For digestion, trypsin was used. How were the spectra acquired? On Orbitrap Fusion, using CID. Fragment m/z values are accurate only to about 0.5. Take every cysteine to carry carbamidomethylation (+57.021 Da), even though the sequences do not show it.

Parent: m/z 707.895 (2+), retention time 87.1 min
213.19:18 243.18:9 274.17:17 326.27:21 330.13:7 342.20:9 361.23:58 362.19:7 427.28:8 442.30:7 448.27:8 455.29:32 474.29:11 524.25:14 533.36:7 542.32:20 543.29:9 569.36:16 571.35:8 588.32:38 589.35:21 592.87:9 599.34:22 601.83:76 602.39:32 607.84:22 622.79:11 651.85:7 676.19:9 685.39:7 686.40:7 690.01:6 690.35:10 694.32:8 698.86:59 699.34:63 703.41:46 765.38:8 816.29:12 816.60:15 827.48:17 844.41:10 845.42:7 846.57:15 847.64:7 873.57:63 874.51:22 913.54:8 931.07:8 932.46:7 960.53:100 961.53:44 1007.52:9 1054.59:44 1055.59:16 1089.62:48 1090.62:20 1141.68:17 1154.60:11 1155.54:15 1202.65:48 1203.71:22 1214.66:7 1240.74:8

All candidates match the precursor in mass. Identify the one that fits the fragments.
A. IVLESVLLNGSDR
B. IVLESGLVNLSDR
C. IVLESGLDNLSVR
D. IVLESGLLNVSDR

Option C. Matching b and y ions: 11 for A, 14 for B, 21 for C and 14 for D.

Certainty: 0.99
Peak identities:
- 213.19: b2
- 274.17: y2
- 326.27: b3
- 361.23: y3
- 362.19: y3 isotope
- 427.28: a4
- 455.29: b4
- 474.29: y4
- 524.25: b5-H2O
- 542.32: b5
- 543.29: b5 isotope
- 588.32: y5
- 592.87: y11-H2O^2+
- 599.34: b6
- 601.83: y11^2+
- 651.85: y12^2+
- 685.39: y6-H2O
- 686.40: y6-NH3
- 694.32: b7-H2O
- 699.34: precursor-H2O^2+
- 703.41: y6
- 816.60: y7
- 827.48: b8
- 873.57: y8
- 874.51: y8 isotope
- 913.54: a9
- 960.53: y9
- 961.53: y9 isotope
- 1054.59: b10
- 1055.59: b10 isotope
- 1089.62: y10
- 1090.62: y10 isotope
- 1141.68: b11
- 1202.65: y11
- 1203.71: y11 isotope
- 1240.74: b12